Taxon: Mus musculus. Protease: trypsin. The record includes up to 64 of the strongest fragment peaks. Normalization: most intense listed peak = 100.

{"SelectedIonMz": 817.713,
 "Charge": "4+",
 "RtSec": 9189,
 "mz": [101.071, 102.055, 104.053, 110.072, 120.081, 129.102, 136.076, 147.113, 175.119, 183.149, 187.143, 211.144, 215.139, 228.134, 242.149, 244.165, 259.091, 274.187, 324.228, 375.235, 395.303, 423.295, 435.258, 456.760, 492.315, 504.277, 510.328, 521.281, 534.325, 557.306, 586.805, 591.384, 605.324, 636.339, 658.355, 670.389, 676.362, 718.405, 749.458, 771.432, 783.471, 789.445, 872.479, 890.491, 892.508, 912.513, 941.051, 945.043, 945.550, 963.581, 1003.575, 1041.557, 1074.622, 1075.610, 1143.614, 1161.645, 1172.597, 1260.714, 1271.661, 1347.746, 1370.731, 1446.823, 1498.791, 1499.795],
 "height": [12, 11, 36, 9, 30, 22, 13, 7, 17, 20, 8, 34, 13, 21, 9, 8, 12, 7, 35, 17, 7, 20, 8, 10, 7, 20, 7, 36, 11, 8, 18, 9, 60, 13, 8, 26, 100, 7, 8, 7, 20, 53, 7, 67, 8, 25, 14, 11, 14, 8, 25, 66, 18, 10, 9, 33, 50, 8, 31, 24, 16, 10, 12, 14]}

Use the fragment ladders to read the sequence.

Given a precursor m/z of 817.713 and a charge of 4+, the neutral mass equals 3266.823 Da.

Reading from the C-terminal end, the y series starts at water plus a proton (19.018):
y1 175.119: +156.101 = R
y2 274.187: +99.068 = V
y3 375.235: +101.048 = T
y4 504.277: +129.042 = E
y5 605.324: +101.047 = T
y6 676.362: +71.038 = A
y7 789.445: +113.083 = L/I
y8 890.491: +101.046 = T
y9 1003.575: +113.084 = L/I
y10 1074.622: +71.047 = A
y11 1161.645: +87.023 = S
y12 1260.714: +99.069 = V
y13 1347.746: +87.032 = S
y14 1446.823: +99.077 = V
Intact peptide (MH+) less the final y ion: 1821.01 = an unassigned stretch

In the b series, reading runs from the N-terminus and begins at a proton (1.007):
b? 557.306: +556.299 = an unassigned stretch
b? 670.389: +113.083 = L/I
b? 783.471: +113.082 = L/I
b? 912.513: +129.042 = E
b? 1041.557: +129.044 = E
b? 1172.597: +131.040 = M
b? 1271.661: +99.064 = V
b? 1370.731: +99.070 = V
b? 1498.791: +128.060 = Q

Joining the ladders at b 1498.791 and y 1446.823: 323.22 = an unassigned stretch

Reading, N- to C-terminus: (556.299 Da)LLEEMVVQ(323.22 Da)VSVSALTLATETVR (unresolved stretches are given as masses). Mass does not tell L from I, so L stands for either.

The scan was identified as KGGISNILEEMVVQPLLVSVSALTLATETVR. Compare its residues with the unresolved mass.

KGGISN accounts for the 556.299 gap (calc. 556.297).
PLL accounts for the 323.22 gap (calc. 323.221).
The whole peptide comes to 3266.816 Da, against 3266.823 measured.

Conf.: 99%
Peak assignments:
101.071  imm Q
102.055  imm E
104.053  imm M
175.119  y1
183.149  internal PL-CO
187.143  internal LT-CO
211.144  internal PL
215.139  internal LT
228.134  internal NI
259.091  internal EE
274.187  y2
324.228  internal PLL
375.235  y3
423.295  internal PLLV
456.760  b9++
504.277  y4
510.328  internal PLLVS
521.281  b10++
557.306  b6
586.805  b11++
605.324  y5
636.339  b12++
658.355  y6-H2O
670.389  b7
676.362  y6
771.432  y7-H2O
783.471  b8
789.445  y7
872.479  y8-H2O
890.491  y8
912.513  b9
1003.575  y9
1041.557  b10
1074.622  y10
1161.645  y11
1172.597  b11
1260.714  y12
1271.661  b12
1347.746  y13
1370.731  b13
1446.823  y14
1498.791  b14
1499.795  b14 13C